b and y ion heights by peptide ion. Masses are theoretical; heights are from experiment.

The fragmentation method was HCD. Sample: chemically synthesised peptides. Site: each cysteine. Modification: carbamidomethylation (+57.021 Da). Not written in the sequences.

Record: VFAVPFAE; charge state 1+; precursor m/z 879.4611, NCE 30
148.060 2 y1
219.098 5 y2
247.144 38 b2
318.181 76 b3
366.166 12 y3
417.250 4 b4
463.219 100 y4
514.302 1 b5
562.287 8 y5
732.408 1 b7

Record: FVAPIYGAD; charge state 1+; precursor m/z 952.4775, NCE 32
134.045 3 y1
205.082 23 y2
247.144 32 b2
262.103 12 y3
318.181 26 b3
415.234 23 b4
425.167 79 y4
528.318 12 b5
538.251 8 y5
635.304 100 y6
691.381 7 b6
706.341 25 y7
748.403 4 b7
819.440 3 b8

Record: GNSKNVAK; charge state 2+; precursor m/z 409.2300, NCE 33
147.113 98 y1
172.072 42 b2
216.134 25 y4^2
218.150 63 y2
259.104 8 b3
280.182 3 y5^2
317.218 21 y3
323.698 30 y6^2
380.719 15 y7^2
387.199 9 b4
431.261 61 y4
501.242 39 b5
559.356 42 y5
600.310 34 b6
646.388 100 y6
671.347 9 b7

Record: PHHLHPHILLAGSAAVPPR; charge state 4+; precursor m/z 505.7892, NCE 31
175.119 28 y1
185.116 11 y3^2
235.119 16 b2
272.172 12 y2
369.224 100 y3
399.233 3 b10^3
428.720 11 b7^2
468.293 26 y4
485.262 15 b4
539.330 24 y5
541.804 24 b9^2
598.346 25 b10^2
610.367 3 y6
622.321 9 b5
633.865 14 b11^2
662.375 15 b12^2
697.399 33 y7
705.891 12 b13^2
741.410 14 b14^2
776.928 9 b15^2

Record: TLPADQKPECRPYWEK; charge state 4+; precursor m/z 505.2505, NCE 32
147.113 13 y1
215.139 22 b2
276.155 4 y2
422.197 5 y9^3
462.235 3 y3
507.582 3 y11^3
519.745 13 y7^2
545.924 8 y12^3
569.603 21 y13^3
584.266 3 y8^2
601.954 100 y14^3
632.793 45 y9^2
696.840 11 y10^2
697.348 10 b12^2
722.351 3 y5
760.869 8 y11^2
818.383 21 y12^2
853.901 23 y13^2
1038.483 2 y7
1167.525 1 y8
1264.578 13 y9

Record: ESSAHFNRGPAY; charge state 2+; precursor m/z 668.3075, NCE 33
182.081 12 y1
304.114 9 b3
350.171 12 y3
375.151 5 b4
407.193 6 y4
465.215 10 b8^2
481.236 77 y8^2
493.726 15 b9^2
512.210 38 b5
516.754 9 y9^2
542.252 15 b10^2
560.270 6 y10^2
563.294 7 y5
577.771 33 b11^2
603.786 18 y11^2
677.337 50 y6
824.405 100 y7
929.422 8 b8
961.464 63 y8
1032.501 21 y9
1119.533 9 y10
1154.534 6 b11

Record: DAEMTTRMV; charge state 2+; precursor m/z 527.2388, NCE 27
118.086 5 y1
187.071 57 b2
249.127 8 y2
304.165 6 y5^2
316.114 62 b3
369.685 3 y6^2
403.179 7 b7^2
405.228 10 y3
434.207 3 y7^2
447.154 5 b4
506.276 35 y4
548.202 3 b5
607.323 100 y5
738.364 96 y6
805.351 16 b7
867.406 41 y7
936.391 6 b8

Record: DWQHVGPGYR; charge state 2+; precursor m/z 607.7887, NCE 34
175.119 17 y1
302.114 22 b2
338.182 2 y2
393.206 30 y7^2
395.204 1 y3
430.172 9 b3
457.236 4 y8^2
492.257 17 y4
549.278 100 y5
550.275 27 y9^2
567.231 23 b4
648.346 51 y6
666.299 9 b5
723.321 2 b6
785.405 44 y7
913.464 10 y8

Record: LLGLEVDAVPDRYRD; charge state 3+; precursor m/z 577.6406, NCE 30
134.045 1 y1
227.175 10 b2
284.197 6 b3
305.159 1 y4^2
411.199 1 y6^2
496.251 14 y8^2
553.765 5 y9^2
603.299 9 y10^2
609.310 3 y4
667.820 17 y11^2
724.362 7 y12^2
752.873 100 y13^2
809.415 16 y14^2

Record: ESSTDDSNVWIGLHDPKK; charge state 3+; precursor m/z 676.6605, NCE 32
147.113 23 y1
217.082 18 b2
275.208 6 y2
304.114 2 b3
372.261 100 y3
397.730 8 y7^2
454.272 5 y8^2
487.287 9 y4
547.311 9 y9^2
596.846 3 y10^2
624.346 14 y5
653.867 5 y11^2
697.383 20 y12^2
737.430 5 y6
754.896 24 y13^2
794.452 60 y7
812.410 37 y14^2
862.934 15 y15^2
906.450 14 y16^2
907.536 28 y8
949.966 2 y17^2
1093.615 41 y9
1192.684 5 y10